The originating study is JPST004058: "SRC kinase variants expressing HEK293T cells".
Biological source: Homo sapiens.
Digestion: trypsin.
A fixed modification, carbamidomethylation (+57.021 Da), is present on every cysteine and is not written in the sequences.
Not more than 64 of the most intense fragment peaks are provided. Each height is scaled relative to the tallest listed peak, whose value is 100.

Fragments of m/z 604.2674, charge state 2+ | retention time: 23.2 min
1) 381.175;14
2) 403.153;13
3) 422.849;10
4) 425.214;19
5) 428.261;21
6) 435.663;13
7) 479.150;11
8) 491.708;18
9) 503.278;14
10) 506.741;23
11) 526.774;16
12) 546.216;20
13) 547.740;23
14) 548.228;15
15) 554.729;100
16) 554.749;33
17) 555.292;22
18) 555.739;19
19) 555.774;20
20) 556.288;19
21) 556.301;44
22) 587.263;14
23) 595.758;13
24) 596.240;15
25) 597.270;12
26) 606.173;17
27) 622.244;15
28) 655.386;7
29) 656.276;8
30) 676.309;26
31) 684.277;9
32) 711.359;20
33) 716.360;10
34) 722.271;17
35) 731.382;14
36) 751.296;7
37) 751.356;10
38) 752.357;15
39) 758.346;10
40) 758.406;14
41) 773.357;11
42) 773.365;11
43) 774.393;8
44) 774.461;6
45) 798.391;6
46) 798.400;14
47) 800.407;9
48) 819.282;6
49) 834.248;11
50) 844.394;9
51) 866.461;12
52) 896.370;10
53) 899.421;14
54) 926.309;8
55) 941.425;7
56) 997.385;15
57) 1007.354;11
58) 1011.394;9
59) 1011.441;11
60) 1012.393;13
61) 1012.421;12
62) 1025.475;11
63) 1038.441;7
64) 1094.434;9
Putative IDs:
#1 VPDS(ph)PENELK	0.99
Precursor mass error: +2.7 ppm
Intensity explained: 24%
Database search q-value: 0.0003
Protein match: InaD-like protein (PATJ, Q8NI35)
Position in protein: 519-528
Measured neutral mass: 1206.520 Da
Order not shown by the fragments: P5-E6, E8-K10
Peaks accounted for:
| m/z | ion |
|---|---|
| 381.175 | b4-H3PO4 |
| 479.150 | b4 |
| 503.278 | y4 |
| 546.216 | y9-NH3++ |
| 554.729 | y9++ |
| 606.173 | int. PDS(ph)PE |
| 711.359 | y6-H2O |
| 798.400 | y7-H3PO4 |
| 819.282 | b7 |
| 896.370 | y7 |
| 1011.394 | y8 |